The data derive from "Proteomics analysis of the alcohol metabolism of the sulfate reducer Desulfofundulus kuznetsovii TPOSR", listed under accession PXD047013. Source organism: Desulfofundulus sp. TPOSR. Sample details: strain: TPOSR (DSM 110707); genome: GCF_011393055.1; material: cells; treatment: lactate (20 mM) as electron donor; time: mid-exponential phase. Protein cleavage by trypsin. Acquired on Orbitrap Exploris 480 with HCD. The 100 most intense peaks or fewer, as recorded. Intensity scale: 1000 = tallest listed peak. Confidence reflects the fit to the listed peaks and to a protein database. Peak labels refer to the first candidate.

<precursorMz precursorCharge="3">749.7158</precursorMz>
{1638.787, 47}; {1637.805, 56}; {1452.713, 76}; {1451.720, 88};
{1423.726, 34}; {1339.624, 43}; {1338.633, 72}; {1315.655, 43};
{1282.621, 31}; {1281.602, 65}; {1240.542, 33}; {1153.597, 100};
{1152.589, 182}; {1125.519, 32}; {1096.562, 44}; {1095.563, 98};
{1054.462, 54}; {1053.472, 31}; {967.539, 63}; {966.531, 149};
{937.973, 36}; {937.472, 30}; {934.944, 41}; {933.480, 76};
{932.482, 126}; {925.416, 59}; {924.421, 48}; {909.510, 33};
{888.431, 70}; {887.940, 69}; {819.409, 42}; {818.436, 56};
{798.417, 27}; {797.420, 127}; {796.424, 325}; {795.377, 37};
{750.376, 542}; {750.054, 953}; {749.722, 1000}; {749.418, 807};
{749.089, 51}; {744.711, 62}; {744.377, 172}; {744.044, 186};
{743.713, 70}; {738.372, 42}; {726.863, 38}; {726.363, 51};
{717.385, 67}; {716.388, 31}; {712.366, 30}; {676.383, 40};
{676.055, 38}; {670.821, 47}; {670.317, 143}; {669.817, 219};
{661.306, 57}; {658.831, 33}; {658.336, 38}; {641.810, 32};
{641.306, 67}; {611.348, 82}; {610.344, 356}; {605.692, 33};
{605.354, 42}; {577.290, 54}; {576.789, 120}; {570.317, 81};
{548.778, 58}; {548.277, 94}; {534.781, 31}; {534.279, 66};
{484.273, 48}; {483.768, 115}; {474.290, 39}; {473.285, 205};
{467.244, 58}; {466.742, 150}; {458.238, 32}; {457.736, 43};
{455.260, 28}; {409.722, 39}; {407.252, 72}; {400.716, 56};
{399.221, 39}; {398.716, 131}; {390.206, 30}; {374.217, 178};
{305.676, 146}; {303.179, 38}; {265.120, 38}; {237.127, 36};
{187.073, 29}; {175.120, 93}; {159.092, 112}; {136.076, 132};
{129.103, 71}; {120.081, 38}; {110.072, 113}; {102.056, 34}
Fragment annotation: y1 = 175.120 | y2 = 303.179 | y3 = 374.217 | y4 = 473.285 | y5 = 610.344 | y5^2 = 305.676 | y6 = 796.424 | y6^2 = 398.716 | y7 = 909.510 | y7^2 = 455.260 | y8 = 966.531 | y8^2 = 483.768 | y9 = 1095.563 | y10 = 1152.589 | y11 = 1315.655 | y11^2 = 658.336 | b3 = 407.252 | b4 = 570.317 | b5 = 717.385 | b6 = 818.436 | b6^2 = 409.722 | b7 = 932.482 | b7^2 = 466.742 | b8^2 = 548.277 | b9^2 = 576.789 | b10 = 1281.602 | b10^2 = 641.306 | b11 = 1338.633 | b11^2 = 669.817 | b12 = 1451.720 | b12^2 = 726.363 | b13 = 1637.805 | b13^2 = 819.409 | b14^2 = 887.940 | b15^2 = 937.472 | y6-17^2 = 390.206 | b6-18^2 = 400.716 | b7-18^2 = 457.736 | b11-17^2 = 661.306 | a12 = 1423.726 | precursor-18^3 = 743.713 | precursor-17^3 = 744.044 | internal GE = 187.073 | Imm-E = 102.056 | Imm-H = 110.072 | Imm-F = 120.081 | Imm-Y = 136.076 | Imm-W = 159.092 | y6^2 iso1 = 399.221 | b7-18^2 iso1 = 458.238 | b7^2 iso1 = 467.244 | y4 iso1 = 474.290 | y8^2 iso1 = 484.273 | b8^2 iso1 = 548.778 | b9^2 iso1 = 577.290 | y5 iso1 = 611.348 | b10^2 iso1 = 641.810 | b11^2 iso1 = 670.317 | b11^2 iso2 = 670.821 | b12^2 iso1 = 726.863 | precursor-17^3 iso1 = 744.377 | precursor-17^3 iso2 = 744.711 | b7 iso1 = 933.480 | b15^2 iso1 = 937.973 | y8 iso1 = 967.539 | y9 iso1 = 1096.562 | y10 iso1 = 1153.597 | b12 iso1 = 1452.713
Candidate sequences:
1) RIHYFTNYGEGLWHVAQR: 99%
Theoretical neutral mass: 2246.1134 Da
Precursor mass error: +5.4 ppm
Share of listed intensity explained: 57%
Bonds covered: 15 of 17
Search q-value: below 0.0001
Precursor neutral mass: 2246.126 Da
Stretches of unproven order: R1-H3